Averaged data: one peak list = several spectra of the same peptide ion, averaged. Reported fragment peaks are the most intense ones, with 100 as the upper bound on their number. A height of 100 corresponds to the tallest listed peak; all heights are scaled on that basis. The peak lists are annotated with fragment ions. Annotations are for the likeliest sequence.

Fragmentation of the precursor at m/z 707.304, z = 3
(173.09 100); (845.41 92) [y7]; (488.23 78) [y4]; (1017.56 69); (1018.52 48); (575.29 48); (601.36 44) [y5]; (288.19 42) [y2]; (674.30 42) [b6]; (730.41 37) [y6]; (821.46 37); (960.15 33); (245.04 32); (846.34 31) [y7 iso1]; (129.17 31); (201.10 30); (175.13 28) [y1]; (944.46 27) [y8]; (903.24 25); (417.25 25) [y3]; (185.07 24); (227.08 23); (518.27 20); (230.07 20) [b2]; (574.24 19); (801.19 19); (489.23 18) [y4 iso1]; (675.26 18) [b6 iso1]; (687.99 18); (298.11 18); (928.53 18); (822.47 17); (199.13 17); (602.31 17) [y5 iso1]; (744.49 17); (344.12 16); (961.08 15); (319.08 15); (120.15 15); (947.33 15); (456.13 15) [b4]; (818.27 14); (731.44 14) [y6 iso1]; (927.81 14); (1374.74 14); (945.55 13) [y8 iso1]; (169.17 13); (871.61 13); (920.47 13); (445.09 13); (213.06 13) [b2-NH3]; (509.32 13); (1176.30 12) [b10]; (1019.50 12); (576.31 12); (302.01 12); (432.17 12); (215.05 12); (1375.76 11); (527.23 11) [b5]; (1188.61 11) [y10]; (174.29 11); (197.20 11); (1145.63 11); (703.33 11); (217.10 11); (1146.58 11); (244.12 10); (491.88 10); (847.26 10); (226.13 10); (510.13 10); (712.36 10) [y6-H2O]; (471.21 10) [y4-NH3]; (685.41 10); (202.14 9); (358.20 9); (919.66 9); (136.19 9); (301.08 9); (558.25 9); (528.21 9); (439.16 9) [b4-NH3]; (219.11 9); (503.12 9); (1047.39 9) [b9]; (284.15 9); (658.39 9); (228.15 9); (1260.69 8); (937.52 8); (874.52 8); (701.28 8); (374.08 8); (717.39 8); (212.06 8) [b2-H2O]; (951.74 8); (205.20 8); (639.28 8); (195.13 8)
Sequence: DNPEAM(ox)EEDEVDEIAEIR
Chance of being right: 0.99
Modifications: oxidation on M6
Molecular formula: C85H134N22O39S
Theoretical neutral mass: 2118.8899 Da
Share of listed intensity explained: 35%
Order not shown by the fragments: D1-N2, P3-E4

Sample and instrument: This one is from Zea mays. The fragments were produced by HCD. Fragment m/z values are accurate only to about 0.5.